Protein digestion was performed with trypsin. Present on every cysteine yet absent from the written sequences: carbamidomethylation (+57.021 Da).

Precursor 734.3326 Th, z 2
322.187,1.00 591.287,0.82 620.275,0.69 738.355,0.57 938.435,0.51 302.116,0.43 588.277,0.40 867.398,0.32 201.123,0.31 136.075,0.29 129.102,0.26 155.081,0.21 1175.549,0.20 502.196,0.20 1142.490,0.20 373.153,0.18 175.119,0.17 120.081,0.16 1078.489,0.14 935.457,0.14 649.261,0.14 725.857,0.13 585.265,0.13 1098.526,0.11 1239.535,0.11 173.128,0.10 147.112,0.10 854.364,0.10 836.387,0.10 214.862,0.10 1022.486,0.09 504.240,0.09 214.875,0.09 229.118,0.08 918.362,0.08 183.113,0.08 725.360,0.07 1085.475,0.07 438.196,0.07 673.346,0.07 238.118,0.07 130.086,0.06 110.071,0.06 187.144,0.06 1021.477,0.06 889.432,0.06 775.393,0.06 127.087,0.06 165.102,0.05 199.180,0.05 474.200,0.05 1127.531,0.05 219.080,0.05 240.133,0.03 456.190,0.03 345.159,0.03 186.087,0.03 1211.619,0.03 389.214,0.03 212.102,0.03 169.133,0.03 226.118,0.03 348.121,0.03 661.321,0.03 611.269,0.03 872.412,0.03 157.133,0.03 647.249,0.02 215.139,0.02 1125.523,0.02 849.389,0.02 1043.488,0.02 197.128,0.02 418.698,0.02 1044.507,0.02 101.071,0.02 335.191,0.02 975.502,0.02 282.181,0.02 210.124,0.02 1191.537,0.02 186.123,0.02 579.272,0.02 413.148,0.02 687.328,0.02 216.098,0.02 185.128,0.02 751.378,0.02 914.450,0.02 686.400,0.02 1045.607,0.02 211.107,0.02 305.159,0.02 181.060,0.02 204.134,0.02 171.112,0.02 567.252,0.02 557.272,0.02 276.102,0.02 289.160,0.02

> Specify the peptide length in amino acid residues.
A total of 13 residues.

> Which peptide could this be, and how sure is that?
EVPGM(ox)AEFPGDFR [0.99]

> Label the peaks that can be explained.
imm. F (120.08); int. PG-CO (127.09); int. PG (155.08); int. VP-CO (169.13); y1 (175.12); int. VP (197.13); a2 (201.12); b2-H2O (211.11); int. M(ox)A (219.08); b2 (229.12); int. GM(ox)A (276.10); int. PGM(ox) (302.12); y2-NH3 (305.16); y2 (322.19); int. M(ox)AE (348.12); int. PGM(ox)A (373.15); int. PGM(ox)AE (502.20); y11-CH4SO^2 (588.28); y5 (591.29); y11-H2O^2 (611.27); y11^2 (620.28); int. PGM(ox)AEF (649.26); y6 (738.36); y7-H2O (849.39); y7 (867.40); y8 (938.44); y9-CH4SO (1021.48); y10-CH4SO (1078.49); y9 (1085.48); y10 (1142.49); y11-CH4SO (1175.55); y11 (1239.54)

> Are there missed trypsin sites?
None were missed.